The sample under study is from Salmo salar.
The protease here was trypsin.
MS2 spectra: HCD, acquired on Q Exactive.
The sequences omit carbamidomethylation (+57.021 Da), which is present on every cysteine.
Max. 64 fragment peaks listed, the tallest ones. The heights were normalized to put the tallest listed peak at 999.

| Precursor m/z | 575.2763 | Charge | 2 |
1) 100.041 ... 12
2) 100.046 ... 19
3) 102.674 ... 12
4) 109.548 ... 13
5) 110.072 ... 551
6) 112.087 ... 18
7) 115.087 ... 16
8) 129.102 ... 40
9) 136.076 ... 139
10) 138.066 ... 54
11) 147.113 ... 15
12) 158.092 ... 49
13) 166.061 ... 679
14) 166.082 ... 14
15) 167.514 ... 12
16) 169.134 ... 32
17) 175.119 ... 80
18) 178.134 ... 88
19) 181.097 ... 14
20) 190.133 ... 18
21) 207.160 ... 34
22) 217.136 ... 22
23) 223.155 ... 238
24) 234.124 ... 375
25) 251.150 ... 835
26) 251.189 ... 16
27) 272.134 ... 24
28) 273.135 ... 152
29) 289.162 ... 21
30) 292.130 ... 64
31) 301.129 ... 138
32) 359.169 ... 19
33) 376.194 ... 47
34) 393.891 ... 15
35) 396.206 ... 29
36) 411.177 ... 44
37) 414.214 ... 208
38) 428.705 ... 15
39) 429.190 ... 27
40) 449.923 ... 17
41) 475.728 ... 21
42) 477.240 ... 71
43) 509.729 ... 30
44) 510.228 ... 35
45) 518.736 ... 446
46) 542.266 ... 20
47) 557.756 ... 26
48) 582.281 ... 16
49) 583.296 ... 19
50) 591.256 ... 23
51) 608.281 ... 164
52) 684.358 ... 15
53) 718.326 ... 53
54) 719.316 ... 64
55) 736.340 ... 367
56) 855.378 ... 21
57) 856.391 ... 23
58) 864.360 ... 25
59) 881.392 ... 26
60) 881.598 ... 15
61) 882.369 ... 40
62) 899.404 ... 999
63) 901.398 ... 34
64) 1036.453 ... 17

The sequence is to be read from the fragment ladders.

The precursor at m/z 575.2763, charge 2+, has a neutral mass of 1148.538 Da.

Beginning at water plus a proton (19.018), read the y ions from the C-terminus:
y1 175.119: +156.101 = R
y ion 289.162: +114.043 = a gap consistent with N, or G + G
y ion 376.194: +87.032 = S
y ion 477.240: +101.046 = T
y ion 608.281: +131.041 = M
y ion 736.340: +128.059 = Q
y ion 899.404: +163.064 = Y
y ion 1036.453: +137.049 = H
Mass difference, last y ion to MH+: 113.09 = L/I

The b-ion series, read from the N-terminus, with a start of 1.007 (one proton):
b2 251.150: +250.143 = a gap that could be H + L/I
b3 414.214: +163.064 = Y

Together the steps give LHYQMTS[114.043]R, with each open stretch written as its mass. L is written for L/I.

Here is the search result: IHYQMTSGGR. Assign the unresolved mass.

114.043 Da is GG, whose residues add up to 114.043.
The peptide's calculated mass is 1148.540 Da.

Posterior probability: 0.99
Peak identities:
899.404	y8
251.150	b2
110.072	imm H
518.736	y9^2
736.340	y7
223.155	a2
414.214	b3
608.281	y6
273.135	int. HY-28
136.076	imm Y
301.129	int. HY
175.119	y1
477.240	y5
719.316	y7-17
292.130	int. YQ
718.326	y7-18
158.092	y1-17
376.194	y4
882.369	y8-17
510.228	y9-18^2 iso1
509.729	y9-18^2
396.206	b3-18
429.190	int. HYQ
881.392	y8-18
272.134	y3-17
591.256	y6-17
289.162	y3
359.169	y4-17
112.087	imm R-17
1036.453	y9